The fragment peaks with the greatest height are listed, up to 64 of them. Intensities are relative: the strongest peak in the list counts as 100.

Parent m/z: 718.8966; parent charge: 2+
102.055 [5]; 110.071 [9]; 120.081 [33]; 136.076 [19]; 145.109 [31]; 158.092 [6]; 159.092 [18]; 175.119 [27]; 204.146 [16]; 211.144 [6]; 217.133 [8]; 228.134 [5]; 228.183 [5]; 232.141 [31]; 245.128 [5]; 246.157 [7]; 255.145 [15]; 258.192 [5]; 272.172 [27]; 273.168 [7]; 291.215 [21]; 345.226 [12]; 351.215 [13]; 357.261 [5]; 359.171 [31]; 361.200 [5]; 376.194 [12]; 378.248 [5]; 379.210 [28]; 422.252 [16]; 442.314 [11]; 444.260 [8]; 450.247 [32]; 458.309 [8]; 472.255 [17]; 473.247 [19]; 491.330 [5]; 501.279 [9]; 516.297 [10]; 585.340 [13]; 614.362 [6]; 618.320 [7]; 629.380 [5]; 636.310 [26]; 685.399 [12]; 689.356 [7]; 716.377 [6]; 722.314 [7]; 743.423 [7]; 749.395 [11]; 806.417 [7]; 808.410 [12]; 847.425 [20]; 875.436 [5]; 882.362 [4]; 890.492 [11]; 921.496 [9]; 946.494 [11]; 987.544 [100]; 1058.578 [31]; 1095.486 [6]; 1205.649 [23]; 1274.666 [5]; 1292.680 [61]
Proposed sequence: [+144.1021]-SFAPFNILMPR
Estimated probability: 99%
Other possibilities: none in contention
Chemical formula: C65[13C]3H105N16[15N]O15S; Error: +1.3 ppm; Explained intensity: 59%; Cleavages seen: 9 of 10; Species: Mus musculus; Order taken from the database: L8-M9
Annotation: 987.544 is y8, 120.081 is imm F, 450.247 is b3, 359.171 is internal-PFN, 1058.578 is y9, 232.141 is b1, 145.109 is cleaved tag, 379.210 is b2, 175.119 is y1, 272.172 is y2, 1205.649 is y10, 472.255 is internal-PFNI, 204.146 is a1, 422.252 is a3, 255.145 is y2-NH3, 585.340 is internal-PFNIL, 351.215 is a2, 808.410 is b6, 890.492 is y7, 516.297 is y4, 921.496 is b7, 217.133 is internal-PF-CO, 743.423 is y6, 158.092 is y1-NH3, 716.377 is internal-PFNILM, 629.380 is y5, 228.134 is internal-NI, 245.128 is internal-PF, 361.200 is b2-H2O

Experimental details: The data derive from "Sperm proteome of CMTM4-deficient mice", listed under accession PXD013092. Source species: Mus musculus. enzyme=trypsin. Tandem mass spectra were obtained on Q Exactive.